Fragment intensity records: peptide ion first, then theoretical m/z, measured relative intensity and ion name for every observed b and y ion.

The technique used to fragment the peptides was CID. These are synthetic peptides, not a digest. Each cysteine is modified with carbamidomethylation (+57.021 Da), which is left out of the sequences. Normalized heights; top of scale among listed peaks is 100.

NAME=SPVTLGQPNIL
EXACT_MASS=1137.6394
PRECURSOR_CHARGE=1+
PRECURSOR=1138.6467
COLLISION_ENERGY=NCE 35
m/z	int	annotation
385.208	2	b(4)
456.282	13	y(4)
498.292	6	b(5)
555.314	4	b(6)
584.340	3	y(5)
641.362	6	y(6)
683.372	54	b(7)
754.446	7	y(7)
780.425	2	b(8)
855.493	20	y(8)
894.468	9	b(9)
954.562	4	y(9)
1007.552	100	b(10)
1051.615	2	y(10)
END

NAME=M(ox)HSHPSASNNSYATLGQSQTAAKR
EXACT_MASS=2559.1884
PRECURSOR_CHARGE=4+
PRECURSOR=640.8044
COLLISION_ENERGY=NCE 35
m/z	int	annotation
225.470	2	y(6)^3+
285.102	7	b(2)
303.214	1	y(2)
347.142	6	b(6)^2+
353.868	2	y(10)^3+
372.134	3	b(3)
374.251	5	y(3)
381.217	4	y(7)^2+
382.661	3	b(7)^2+
387.551	1	y(11)^3+
411.230	1	y(12)^3+
426.177	4	b(8)^2+
445.288	8	y(4)
465.584	3	y(13)^3+
467.526	1	b(13)^3+
473.757	21	y(9)^2+
483.198	12	b(9)^2+
494.595	1	y(14)^3+
509.193	32	b(4)
530.299	11	y(10)^2+
532.609	2	y(15)^3+
538.904	2	b(15)^3+
540.220	20	b(10)^2+
546.336	8	y(5)
557.911	2	b(16)^3+
570.624	3	y(16)^3+
580.823	30	y(11)^2+
583.736	26	b(11)^2+
599.634	5	y(17)^3+
600.597	4	b(17)^3+
606.245	3	b(5)
616.341	92	y(12)^2+
623.313	18	y(18)^3+
629.608	9	b(18)^3+
665.267	8	b(12)^2+
674.394	6	y(6)
684.675	100	y(20)^3+
693.277	5	b(6)
697.873	66	y(13)^2+
700.786	12	b(13)^2+
705.976	2	b(20)^3+
729.656	1	b(21)^3+
730.361	3	y(21)^3+
741.389	41	y(14)^2+
751.310	7	b(14)^2+
753.335	8	b(22)^3+
759.372	6	y(22)^3+
761.426	10	y(7)
764.314	4	b(7)
796.033	2	b(23)^3+
798.410	28	y(15)^2+
805.058	10	y(23)^3+
807.852	4	b(15)^2+
836.363	3	b(16)^2+
851.346	3	b(8)
855.432	16	y(16)^2+
889.485	4	y(8)
898.948	22	y(17)^2+
900.392	10	b(17)^2+
934.466	23	y(18)^2+
946.506	11	y(9)
965.389	3	b(9)
977.982	7	y(19)^2+
1007.937	1	b(19)^2+
1026.509	10	y(20)^2+
1059.591	2	y(10)
1160.638	1	y(11)
END

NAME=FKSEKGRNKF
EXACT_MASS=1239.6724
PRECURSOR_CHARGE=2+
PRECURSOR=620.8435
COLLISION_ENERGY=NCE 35
m/z	int	annotation
276.171	11	b(2)
294.181	2	y(2)
311.177	3	y(5)^2+
363.203	1	b(3)
408.224	3	y(3)
474.257	13	b(8)^2+
483.262	13	y(8)^2+
492.245	4	b(4)
538.304	100	b(9)^2+
547.309	19	y(9)^2+
564.325	9	y(4)
749.442	10	y(6)
833.463	3	b(7)
878.484	6	y(7)
947.506	5	b(8)
965.516	25	y(8)
END